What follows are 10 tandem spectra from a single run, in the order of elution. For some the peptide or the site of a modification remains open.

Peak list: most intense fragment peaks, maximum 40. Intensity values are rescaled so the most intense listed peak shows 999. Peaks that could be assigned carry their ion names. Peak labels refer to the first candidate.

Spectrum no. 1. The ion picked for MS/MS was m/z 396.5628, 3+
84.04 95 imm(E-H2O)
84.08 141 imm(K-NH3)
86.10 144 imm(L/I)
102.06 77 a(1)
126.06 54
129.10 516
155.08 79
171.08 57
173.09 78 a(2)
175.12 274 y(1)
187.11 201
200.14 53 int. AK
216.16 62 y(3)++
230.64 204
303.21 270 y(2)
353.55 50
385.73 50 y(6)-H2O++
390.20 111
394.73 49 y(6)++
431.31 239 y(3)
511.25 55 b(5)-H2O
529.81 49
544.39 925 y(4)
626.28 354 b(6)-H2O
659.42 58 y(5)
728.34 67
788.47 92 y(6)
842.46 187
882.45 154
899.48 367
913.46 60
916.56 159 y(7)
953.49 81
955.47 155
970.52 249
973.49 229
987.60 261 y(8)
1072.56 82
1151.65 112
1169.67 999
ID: EAAKEDLKKR
Probability: 0.99
Monoisotopic mass: 1186.6670 Da | Order not shown by the fragments: E1-A2

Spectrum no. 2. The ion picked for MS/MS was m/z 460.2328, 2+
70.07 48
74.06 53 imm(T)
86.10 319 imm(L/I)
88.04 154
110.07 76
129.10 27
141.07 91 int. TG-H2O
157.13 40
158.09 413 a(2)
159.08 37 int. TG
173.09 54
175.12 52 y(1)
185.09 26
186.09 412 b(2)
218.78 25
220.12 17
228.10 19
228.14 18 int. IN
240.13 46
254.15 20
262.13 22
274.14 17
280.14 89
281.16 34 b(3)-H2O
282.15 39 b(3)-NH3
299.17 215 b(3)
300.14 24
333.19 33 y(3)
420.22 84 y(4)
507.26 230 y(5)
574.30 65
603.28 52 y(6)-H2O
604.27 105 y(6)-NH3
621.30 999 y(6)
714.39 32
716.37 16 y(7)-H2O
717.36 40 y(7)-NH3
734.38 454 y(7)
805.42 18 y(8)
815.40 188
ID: NAINSSTGR
Probability: 0.99
Monoisotopic mass: 918.4519 Da | Order not shown by the fragments: T7-G8

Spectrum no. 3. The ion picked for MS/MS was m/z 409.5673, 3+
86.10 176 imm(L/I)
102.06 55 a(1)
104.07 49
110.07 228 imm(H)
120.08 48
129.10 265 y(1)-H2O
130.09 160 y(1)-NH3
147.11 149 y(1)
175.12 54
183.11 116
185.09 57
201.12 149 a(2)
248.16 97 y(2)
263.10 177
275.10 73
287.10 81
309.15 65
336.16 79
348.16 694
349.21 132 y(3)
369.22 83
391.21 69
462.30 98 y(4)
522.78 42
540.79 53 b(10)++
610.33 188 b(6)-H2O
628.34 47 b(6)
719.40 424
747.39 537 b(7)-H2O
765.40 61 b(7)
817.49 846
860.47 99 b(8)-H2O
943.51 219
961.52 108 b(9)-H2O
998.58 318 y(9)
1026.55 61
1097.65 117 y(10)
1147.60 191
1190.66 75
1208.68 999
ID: EVVRSGHLTTK
Probability: 0.99
Monoisotopic mass: 1225.6779 Da | Order not shown by the fragments: V3-G6

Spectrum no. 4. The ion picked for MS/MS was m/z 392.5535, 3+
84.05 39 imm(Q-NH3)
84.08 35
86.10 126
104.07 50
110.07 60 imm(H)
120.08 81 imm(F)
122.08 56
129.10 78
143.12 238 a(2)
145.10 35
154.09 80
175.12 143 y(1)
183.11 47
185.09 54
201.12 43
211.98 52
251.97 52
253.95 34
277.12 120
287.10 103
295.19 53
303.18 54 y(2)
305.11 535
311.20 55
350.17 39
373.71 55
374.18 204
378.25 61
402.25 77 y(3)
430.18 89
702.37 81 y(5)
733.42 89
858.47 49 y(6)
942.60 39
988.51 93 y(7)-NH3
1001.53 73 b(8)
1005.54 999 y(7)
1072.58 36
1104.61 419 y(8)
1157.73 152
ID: AVFRYHVQR
Probability: 0.99
Monoisotopic mass: 1174.6360 Da | Order not shown by the fragments: Y5-H6

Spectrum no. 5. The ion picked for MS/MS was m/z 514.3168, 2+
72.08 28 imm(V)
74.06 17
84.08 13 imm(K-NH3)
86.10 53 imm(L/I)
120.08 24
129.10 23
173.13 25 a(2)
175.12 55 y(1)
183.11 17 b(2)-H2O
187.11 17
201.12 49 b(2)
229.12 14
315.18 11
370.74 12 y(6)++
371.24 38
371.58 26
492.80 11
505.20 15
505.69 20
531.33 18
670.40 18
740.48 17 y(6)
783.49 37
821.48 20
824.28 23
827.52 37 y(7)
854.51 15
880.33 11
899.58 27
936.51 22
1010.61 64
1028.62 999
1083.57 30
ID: ISSPKVLQR
Probability: 0.40
Other possibilities: SISPAGIVKR (confidence 0.20)
The evidence is split between these peptides.

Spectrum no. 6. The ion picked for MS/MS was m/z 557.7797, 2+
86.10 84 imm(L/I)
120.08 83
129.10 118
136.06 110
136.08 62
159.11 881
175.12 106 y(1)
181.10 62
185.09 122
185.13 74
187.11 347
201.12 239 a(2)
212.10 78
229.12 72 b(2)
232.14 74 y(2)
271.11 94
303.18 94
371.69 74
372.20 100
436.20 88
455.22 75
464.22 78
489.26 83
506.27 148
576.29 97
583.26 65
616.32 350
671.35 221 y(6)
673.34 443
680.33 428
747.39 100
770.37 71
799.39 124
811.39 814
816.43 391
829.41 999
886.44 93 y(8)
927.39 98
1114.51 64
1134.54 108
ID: DINTPDNLGR
Probability: 0.90
Monoisotopic mass: 1113.5415 Da | Order not shown by the fragments: D1-I2, N3-T4, P5-L8

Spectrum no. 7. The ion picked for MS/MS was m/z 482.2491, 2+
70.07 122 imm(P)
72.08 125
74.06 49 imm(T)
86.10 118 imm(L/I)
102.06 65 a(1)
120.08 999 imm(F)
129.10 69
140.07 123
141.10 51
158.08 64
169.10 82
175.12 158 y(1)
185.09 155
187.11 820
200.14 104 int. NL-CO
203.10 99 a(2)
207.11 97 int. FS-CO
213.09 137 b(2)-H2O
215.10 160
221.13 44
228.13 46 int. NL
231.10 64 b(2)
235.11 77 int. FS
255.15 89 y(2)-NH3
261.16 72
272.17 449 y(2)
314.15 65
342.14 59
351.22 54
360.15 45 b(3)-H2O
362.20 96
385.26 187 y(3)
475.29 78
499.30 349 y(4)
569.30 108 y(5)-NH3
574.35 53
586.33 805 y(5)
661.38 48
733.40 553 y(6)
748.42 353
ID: ETFSNLPR
Probability: 0.99
Monoisotopic mass: 962.4821 Da | Order not shown by the fragments: E1-T2
Further peaks fit a co-eluting peptide: DVSSVLTNK [z=2] - 215.10 = b(2); 261.16 = y(2); 362.20 = y(3); 475.29 = y(4); 574.35 = y(5); 661.38 = y(6); 748.42 = y(7)

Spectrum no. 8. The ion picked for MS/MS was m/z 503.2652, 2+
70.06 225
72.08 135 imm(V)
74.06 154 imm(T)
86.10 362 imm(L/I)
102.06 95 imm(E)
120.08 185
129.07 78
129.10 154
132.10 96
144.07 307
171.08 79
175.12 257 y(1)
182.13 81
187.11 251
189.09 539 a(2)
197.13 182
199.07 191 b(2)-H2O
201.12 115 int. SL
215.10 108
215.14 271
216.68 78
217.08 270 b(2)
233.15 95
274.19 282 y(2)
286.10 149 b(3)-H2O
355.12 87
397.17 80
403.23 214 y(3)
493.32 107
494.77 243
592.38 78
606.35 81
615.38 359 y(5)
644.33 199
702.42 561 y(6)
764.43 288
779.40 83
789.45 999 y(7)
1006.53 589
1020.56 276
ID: DTSSLVEVR
Probability: 0.99
Monoisotopic mass: 1004.5138 Da | Order not shown by the fragments: D1-T2, L5-V6

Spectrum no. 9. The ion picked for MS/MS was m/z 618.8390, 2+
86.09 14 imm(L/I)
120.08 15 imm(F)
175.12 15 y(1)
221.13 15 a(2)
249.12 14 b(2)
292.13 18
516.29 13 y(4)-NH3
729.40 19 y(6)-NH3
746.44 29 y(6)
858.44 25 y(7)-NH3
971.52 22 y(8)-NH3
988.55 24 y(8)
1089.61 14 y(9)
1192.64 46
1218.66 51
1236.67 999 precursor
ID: FTIENVTRTR
Probability: 0.90
Monoisotopic mass: 1235.6622 Da | Order not shown by the fragments: I3-E4, N5-T9

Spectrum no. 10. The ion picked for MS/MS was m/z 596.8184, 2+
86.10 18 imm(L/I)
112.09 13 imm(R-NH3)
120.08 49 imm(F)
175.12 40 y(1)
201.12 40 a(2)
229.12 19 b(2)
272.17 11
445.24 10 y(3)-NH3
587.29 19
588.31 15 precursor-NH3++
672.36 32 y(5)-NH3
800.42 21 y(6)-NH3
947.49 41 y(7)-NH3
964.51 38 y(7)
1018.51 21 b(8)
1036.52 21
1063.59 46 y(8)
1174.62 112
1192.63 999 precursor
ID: EVFQNIMRR
Probability: 0.90
Monoisotopic mass: 1191.6183 Da | Order not shown by the fragments: F3-R8

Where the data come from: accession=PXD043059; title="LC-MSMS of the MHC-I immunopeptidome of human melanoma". Sampled organism(s): Homo sapiens. Experimental condition: extract: MHC class I immunoprecipitated peptides. Protease: none. Note that the instrument was orbitrap.